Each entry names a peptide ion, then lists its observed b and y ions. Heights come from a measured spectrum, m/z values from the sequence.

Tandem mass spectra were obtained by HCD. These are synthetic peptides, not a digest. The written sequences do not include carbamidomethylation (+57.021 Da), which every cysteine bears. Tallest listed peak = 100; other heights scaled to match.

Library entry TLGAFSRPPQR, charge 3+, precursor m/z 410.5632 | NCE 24
175.119	2	y1
215.139	5	b2
249.145	1	y4(2+)
272.160	1	b3
303.178	1	y2
327.196	1	y5(2+)
343.198	1	b4
370.712	1	y6(2+)
400.230	1	y3
444.246	4	y7(2+)
479.764	4	y8(2+)
490.266	1	b5
497.283	3	y4
508.275	100	y9(2+)
564.817	6	y10(2+)
740.416	1	y6

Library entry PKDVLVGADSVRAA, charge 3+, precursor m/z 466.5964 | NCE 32
161.092	15	y2
226.155	15	b2
317.193	22	y3
341.182	12	b3
416.262	31	y4
440.250	16	b4
503.294	93	y5
553.334	32	b5
618.321	62	y6
652.403	10	b6
689.358	24	y7
709.424	11	b7
746.379	100	y8
845.448	12	y9

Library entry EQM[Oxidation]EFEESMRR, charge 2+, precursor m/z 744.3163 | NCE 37
175.119	100	y1
258.108	38	b2
339.671	18	y5(2+)
477.727	35	y7(2+)
542.248	12	y8(2+)
549.293	14	y4
678.335	17	y5
807.378	7	y6

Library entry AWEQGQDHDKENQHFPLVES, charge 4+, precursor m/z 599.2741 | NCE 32
106.050	90	y1
235.092	17	y2
258.124	100	b2
387.166	13	b3
515.225	2	b4
568.577	6	b14(3+)
608.283	8	y15(3+)
617.600	13	b15(3+)
649.951	7	b16(3+)
687.645	6	b17(3+)
852.362	17	b14(2+)
911.921	8	y15(2+)
925.896	33	b15(2+)
974.422	3	b16(2+)
1030.964	20	b17(2+)
1080.498	3	b18(2+)

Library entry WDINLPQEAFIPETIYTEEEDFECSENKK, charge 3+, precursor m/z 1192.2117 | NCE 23
275.208	4	y2
302.114	31	b2
389.251	3	y3
415.198	24	b3
518.293	2	y4
521.237	2	y8(2+)
529.241	70	b4
605.325	4	y5
642.325	87	b5
739.377	3	b6
765.356	8	y6
772.315	2	y12(2+)
822.838	3	y13(2+)
867.436	3	b7
894.399	4	y7
904.370	4	y14(2+)
996.479	4	b8
1011.436	4	y16(2+)
1041.467	6	y8
1067.516	6	b9
1124.484	36	y18(2+)
1156.494	5	y9
1181.026	8	y19(2+)
1214.584	5	b10
1254.560	12	y20(2+)
1285.536	3	y10
1290.078	12	y21(2+)
1327.668	13	b11
1354.600	5	y22(2+)
1467.155	100	y24(2+)
1523.697	5	y25(2+)
1580.719	3	y26(2+)
1644.669	4	y13
1807.733	4	y14

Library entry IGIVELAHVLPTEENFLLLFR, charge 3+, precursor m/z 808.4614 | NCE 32
171.113	57	b2
175.119	46	y1
284.197	60	b3
322.187	65	y2
383.265	10	b4
417.248	20	b8(2+)
435.271	71	y3
466.782	12	b9(2+)
512.308	16	b5
548.355	100	y4
622.374	8	b12(2+)
625.392	6	b6
641.346	1	y10(2+)
661.440	93	y5
689.872	18	y11(2+)
696.429	12	b7
746.414	3	y12(2+)
751.417	2	b14(2+)
808.508	45	y6
833.488	43	b8
864.478	4	y14(2+)
881.972	3	b16(2+)
922.551	46	y7
932.556	76	b9
1045.641	73	b10
1051.594	33	y8
1051.598	33	b19(2+)
1070.594	3	y18(2+)
1180.636	20	y9
1281.684	16	y10
1372.783	4	b13
1378.737	56	y11
1491.821	17	y12
1501.826	2	b14
1590.889	6	y13

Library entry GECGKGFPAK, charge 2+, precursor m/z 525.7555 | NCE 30
147.113	80	y1
187.071	41	b2
218.150	19	y2
315.203	58	y3
432.723	100	y8(2+)
497.245	22	y9(2+)
519.293	27	y5
704.409	34	y7
736.308	64	b7
864.440	67	y8
904.398	29	b9

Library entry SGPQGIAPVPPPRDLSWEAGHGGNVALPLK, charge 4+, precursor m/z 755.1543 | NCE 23
145.061	2	b2
147.113	5	y1
242.114	6	b3
357.250	13	y3
370.172	23	b4
427.194	12	b5
503.296	4	y10(2+)
531.806	2	y11(2+)
540.278	27	b6
541.371	1	y5
567.325	4	y12(2+)
611.315	23	b7
631.846	2	y13(2+)
705.376	4	y20(3+)
736.371	5	b22(3+)
737.727	47	y21(3+)
803.101	91	y23(3+)
807.436	5	b9
826.780	100	y24(3+)
864.475	22	y25(3+)
868.525	3	y9
882.457	4	y17(2+)
883.482	76	y26(3+)
926.168	4	y27(3+)
958.519	3	y28(3+)
1106.087	12	y21(2+)

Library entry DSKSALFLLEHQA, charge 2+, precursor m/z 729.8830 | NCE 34
203.066	5	b2
218.114	26	y2
331.161	13	b3
355.172	100	y3
418.193	25	b4
431.737	1	b8(2+)
484.215	27	y4
489.230	17	b5
597.299	25	y5
602.314	11	b6
621.330	14	b11(2+)
628.854	8	y11(2+)
672.370	5	y12(2+)
685.359	5	b12(2+)
710.383	20	y6
749.383	9	b7
857.452	26	y7
862.467	8	b8
970.536	16	y8
975.551	4	b9
1041.573	13	y9
1104.594	6	b10
1128.605	24	y10
1241.652	3	b11
1256.700	1	y11

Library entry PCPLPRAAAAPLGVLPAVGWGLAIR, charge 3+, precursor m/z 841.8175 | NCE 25
175.119	2	y1
258.091	29	b2
288.203	1	y2
359.240	2	y3
468.228	3	b4
472.324	1	y4
503.269	5	b10(2+)
520.306	48	y10(2+)
529.346	5	y5
551.795	4	b11(2+)
576.848	15	y11(2+)
608.337	10	b12(2+)
636.848	45	b13(2+)
686.382	77	b14(2+)
715.425	5	y6
742.924	55	b15(2+)
759.961	6	y15(2+)
772.446	17	y7
791.450	2	b16(2+)
792.419	1	b7
826.969	5	b17(2+)
863.456	1	b8
871.515	7	y8
876.503	3	b18(2+)
905.014	2	b19(2+)
942.552	5	y9
1005.530	12	b10
1028.613	1	y21(2+)
1039.605	100	y10
1133.681	17	y23(2+)
1152.689	9	y11
1215.667	2	b12
1251.757	1	y12
1272.688	4	b13
1308.779	3	y13
1371.757	8	b14
1484.841	12	b15

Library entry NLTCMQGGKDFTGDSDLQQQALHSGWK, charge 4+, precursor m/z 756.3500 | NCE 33
147.113	77	y1
228.134	78	b2
329.182	17	b3
390.214	26	y3
477.246	95	y4
614.305	100	y5
620.253	22	b5
727.389	65	y6
749.376	13	y13(2+)
798.426	82	y7
835.400	20	y15(2+)
926.484	58	y8
932.422	16	y25(3+)
959.458	11	y17(2+)
1054.543	57	y9
1182.601	32	y10
1267.590	13	y23(2+)
1295.686	14	y11

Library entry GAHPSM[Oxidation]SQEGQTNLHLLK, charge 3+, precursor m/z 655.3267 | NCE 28
129.066	3	b2
147.113	35	y1
260.197	31	y2
266.125	95	b3
299.126	6	b6(2+)
342.642	16	b7(2+)
369.237	3	y6(2+)
373.281	27	y3
406.671	22	b8(2+)
419.761	15	y7(2+)
450.210	3	b5
471.193	29	b9(2+)
483.790	7	y8(2+)
499.703	14	b10(2+)
510.340	32	y4
512.301	28	y9(2+)
563.733	12	b11(2+)
576.822	9	y10(2+)
597.245	35	b6
614.257	13	b12(2+)
623.424	14	y5
671.278	3	b13(2+)
684.277	26	b7
727.820	3	b14(2+)
737.467	40	y6
796.350	24	b15(2+)
801.401	6	y14(2+)
812.336	38	b8
838.515	80	y7
849.928	100	y15(2+)
852.892	27	b16(2+)
909.434	25	b17(2+)
918.457	3	y16(2+)
941.378	25	b9
966.573	19	y8
998.400	13	b10
1023.595	64	y9
1126.458	10	b11
1152.637	30	y10

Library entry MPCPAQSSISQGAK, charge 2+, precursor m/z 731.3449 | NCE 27
147.113	5	y1
218.150	1	y2
229.101	8	b2
275.171	6	y3
389.131	48	b3
486.184	2	b4
490.262	9	y5
537.283	12	y11(2+)
557.221	2	b5
603.346	2	y6
617.298	72	y12(2+)
665.825	60	y13(2+)
685.280	5	b6
690.378	6	y7
777.410	19	y8
905.469	12	y9
976.506	8	y10
1073.559	100	y11
1233.589	26	y12
1315.577	2	b13
1330.642	2	y13

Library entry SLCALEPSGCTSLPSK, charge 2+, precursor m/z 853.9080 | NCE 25
147.113	1	y1
201.123	2	b2
234.145	1	y2
331.198	22	y3
361.154	9	b3
432.191	15	b4
444.282	2	y4
531.314	2	y5
545.275	10	b5
632.361	2	y6
674.318	12	b6
753.850	7	y14(2+)
771.371	1	b7
792.392	1	y7
810.392	1	y15(2+)
849.413	3	y8
858.403	1	b8
915.424	1	b9
936.445	2	y9
1033.498	100	y10
1075.455	1	b10
1162.541	30	y11
1176.502	1	b11
1263.534	1	b12
1275.625	13	y12
1346.662	9	y13
1376.618	5	b13
1506.693	2	y14